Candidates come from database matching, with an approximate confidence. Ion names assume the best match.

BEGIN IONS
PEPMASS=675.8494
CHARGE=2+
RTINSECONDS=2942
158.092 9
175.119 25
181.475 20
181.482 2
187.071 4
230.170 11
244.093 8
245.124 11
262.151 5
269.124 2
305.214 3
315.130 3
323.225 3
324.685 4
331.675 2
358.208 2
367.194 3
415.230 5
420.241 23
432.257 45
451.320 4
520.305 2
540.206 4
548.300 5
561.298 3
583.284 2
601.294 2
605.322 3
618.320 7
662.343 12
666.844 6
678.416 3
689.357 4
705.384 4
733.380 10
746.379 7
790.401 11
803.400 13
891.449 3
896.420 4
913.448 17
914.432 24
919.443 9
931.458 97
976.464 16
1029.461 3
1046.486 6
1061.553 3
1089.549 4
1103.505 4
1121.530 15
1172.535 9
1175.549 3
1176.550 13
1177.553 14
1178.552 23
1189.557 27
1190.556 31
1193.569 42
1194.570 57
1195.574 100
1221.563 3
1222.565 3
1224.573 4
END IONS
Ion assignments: 931.458 [y10] | 432.257 [y4] | 175.119 [y1] | 914.432 [y10-NH3] | 420.241 [b1] | 913.448 [y10-H2O] | 976.464 [b8] | 803.400 [y9] | 662.343 [b4] | 790.401 [b6] | 245.124 [y2-NH3] | 733.380 [b5] | 919.443 [b7] | 158.092 [y1-NH3] | 244.093 [int GEG] | 618.320 [y6] | 746.379 [y8] | 666.844 [parent-H2O^2] | 548.300 [b2] | 415.230 [y4-NH3] | 262.151 [y2] | 689.357 [y7] | 187.071 [int GE] | 705.384 [a5] | 1089.549 [b9] | 605.322 [b3] | 1061.553 [a9] | 315.130 [int GAGE] | 305.214 [whole tag] | 561.298 [y5] | 891.449 [a7] | 601.294 [y6-NH3] | 358.208 [y3-NH3] | 520.305 [a2]
Likeliest peptide: [TMTpro]-DQGGAGEGLSR
Estimated probability: 99%
Theoretical neutral mass: 1349.6860 Da
Mass error: -1.3 ppm
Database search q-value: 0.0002
Source protein: Microtubule-associated protein 2 (Map2, P20357)
Location: 33-43
Measured neutral mass: 1349.684 Da

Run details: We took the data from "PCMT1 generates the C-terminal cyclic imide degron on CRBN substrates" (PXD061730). Species in the dataset: Homo sapiens and Mus musculus. Experimental condition: run type: fraction series; material: hippocampus; tmt channels: wild type and Crbn knockout mice (4 each); fraction: 4. Digestion enzyme: trypsin. The spectra come from Orbitrap Eclipse, and fragmentation was by HCD.